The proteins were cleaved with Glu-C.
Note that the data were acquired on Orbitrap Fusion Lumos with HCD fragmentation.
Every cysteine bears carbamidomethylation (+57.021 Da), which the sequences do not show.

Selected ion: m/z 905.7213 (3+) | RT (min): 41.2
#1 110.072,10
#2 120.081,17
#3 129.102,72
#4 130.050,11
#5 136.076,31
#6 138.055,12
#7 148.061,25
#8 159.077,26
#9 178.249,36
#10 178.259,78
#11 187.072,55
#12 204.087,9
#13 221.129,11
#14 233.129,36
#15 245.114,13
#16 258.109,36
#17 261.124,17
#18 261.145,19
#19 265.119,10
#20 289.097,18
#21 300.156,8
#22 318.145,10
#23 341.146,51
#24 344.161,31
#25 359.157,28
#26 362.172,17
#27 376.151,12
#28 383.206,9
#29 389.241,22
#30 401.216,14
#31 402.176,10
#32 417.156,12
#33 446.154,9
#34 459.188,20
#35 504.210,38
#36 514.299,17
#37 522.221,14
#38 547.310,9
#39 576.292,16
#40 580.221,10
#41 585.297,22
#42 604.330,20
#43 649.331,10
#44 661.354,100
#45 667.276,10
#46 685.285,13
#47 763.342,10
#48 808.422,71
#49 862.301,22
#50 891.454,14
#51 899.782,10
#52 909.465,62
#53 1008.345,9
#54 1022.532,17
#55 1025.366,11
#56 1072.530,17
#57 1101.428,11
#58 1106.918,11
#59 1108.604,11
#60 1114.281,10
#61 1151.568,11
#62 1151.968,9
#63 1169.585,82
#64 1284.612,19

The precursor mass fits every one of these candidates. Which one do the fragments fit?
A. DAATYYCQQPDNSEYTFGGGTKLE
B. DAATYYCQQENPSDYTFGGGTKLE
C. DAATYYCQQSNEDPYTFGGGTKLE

C, sequence DAATYYCQQSNEDPYTFGGGTKLE. The b and y ion matches total 15 for A, 15 for B and 18 for C.

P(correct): 0.99
Fragment matches: 661.354: y7 | 1169.585: y11 | 808.422: y8 | 909.465: y9 | 187.072: b2 | 341.146: b4-H2O | 504.210: b5-H2O | 233.129: internal PY-CO | 258.109: b3 | 344.161: internal PYT-H2O | 136.076: imm Y | 359.157: b4 | 159.077: a2 | 148.061: y1 | 389.241: y3 | 585.297: y11++ | 604.330: y6 | 459.188: internal QSNE | 1284.612: y12 | 261.145: y2 | 289.097: internal CQ | 261.124: internal PY | 362.172: internal PYT | 1072.530: y10 | 120.081: imm F | 576.292: y11-H2O++ | 522.221: b5 | 891.454: y9-H2O | 685.285: b6 | 376.151: internal DPY | 417.156: internal CQQ | 1101.428: b9 | 1151.568: y11-H2O | 130.050: y1-H2O | 667.276: b6-H2O | 265.119: internal TY | 580.221: internal YCQQ | 547.310: y5 | 446.154: internal SNED